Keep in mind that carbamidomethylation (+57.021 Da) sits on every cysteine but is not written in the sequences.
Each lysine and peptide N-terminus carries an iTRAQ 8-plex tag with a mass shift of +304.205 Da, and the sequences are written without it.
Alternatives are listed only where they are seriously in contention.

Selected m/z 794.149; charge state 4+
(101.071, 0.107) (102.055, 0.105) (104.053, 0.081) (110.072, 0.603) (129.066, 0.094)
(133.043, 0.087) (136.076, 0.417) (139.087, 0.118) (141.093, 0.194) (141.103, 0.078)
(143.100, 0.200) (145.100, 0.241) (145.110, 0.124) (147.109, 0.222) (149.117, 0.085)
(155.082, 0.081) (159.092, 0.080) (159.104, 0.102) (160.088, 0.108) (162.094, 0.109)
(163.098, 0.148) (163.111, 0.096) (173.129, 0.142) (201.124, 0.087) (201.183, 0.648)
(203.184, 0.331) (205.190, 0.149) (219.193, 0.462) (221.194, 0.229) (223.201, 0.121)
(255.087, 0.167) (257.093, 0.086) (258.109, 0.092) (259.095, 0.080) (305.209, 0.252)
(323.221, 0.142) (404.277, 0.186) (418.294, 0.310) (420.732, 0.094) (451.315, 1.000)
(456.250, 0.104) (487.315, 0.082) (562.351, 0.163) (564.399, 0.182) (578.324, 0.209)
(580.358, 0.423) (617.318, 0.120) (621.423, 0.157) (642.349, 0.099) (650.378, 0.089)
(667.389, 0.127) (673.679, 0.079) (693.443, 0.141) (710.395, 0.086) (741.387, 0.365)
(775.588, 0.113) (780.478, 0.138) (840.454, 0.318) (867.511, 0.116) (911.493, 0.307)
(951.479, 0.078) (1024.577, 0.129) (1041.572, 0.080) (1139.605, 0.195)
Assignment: AHEPTYFTVDCAEAGQGDVSIGIK, 0.60
Precursor neutral mass: 3172.567 Da
Interpreted peaks:
451.315 → y1
564.399 → y2
621.423 → y3
642.349 → b3
840.454 → b5
420.732 → b5^2+
617.318 → b8-H2O^2+
258.109 → int. EAG
101.071 → imm(Q)
102.055 → imm(E)
110.072 → imm(H)
133.043 → imm(C(cam))
136.076 → imm(Y)
305.209 → whole tag

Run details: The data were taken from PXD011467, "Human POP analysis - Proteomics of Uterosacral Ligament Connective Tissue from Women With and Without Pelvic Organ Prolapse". The sample material stems from Homo sapiens. Recorded for this sample: material: uterosacral ligament connective tissue. Proteins were proteolysed with trypsin. What were the spectra measured on? Q Exactive.